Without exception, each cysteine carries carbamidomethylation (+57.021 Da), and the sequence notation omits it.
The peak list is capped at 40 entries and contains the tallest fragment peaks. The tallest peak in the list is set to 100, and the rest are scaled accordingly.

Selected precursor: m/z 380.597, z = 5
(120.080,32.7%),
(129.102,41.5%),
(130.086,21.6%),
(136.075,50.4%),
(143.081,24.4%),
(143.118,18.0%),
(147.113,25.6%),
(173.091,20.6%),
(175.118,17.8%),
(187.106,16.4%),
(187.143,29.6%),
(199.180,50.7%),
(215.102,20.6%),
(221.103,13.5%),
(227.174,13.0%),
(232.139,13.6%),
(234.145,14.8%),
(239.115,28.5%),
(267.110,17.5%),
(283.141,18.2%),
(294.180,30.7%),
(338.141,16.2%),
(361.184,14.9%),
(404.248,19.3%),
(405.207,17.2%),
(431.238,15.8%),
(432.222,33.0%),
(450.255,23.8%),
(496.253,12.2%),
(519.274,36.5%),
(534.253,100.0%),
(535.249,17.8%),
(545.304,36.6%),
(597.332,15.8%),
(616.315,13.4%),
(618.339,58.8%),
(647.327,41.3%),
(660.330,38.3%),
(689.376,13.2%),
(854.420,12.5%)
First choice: VAEHTLGTVHTHNAHFK (90%)
PTMs: none | Formula: C84H127N27O24 | Backbone bonds with an ion: 7 of 16 | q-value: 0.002 | Observed mass: 1897.949 Da | Stretches of unproven order: V1-T8, T11-H12, N13-A14
Fragment assignments: Imm-F = 120.08; y1-H2O = 129.10; y1-NH3 = 130.09; a2 = 143.12; y1 = 147.11; y2 = 294.18; b8++ = 405.21; y3 = 431.24; y8++ = 496.25; y5 = 616.32; y7 = 854.42

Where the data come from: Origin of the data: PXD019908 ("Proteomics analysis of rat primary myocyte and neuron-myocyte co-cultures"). Sample organism: Rattus norvegicus. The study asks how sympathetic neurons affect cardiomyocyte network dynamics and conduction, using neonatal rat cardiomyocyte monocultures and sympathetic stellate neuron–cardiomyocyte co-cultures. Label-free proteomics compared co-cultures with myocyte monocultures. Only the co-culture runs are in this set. Proteins were digested with trypsin. Spectra were acquired on Q Exactive.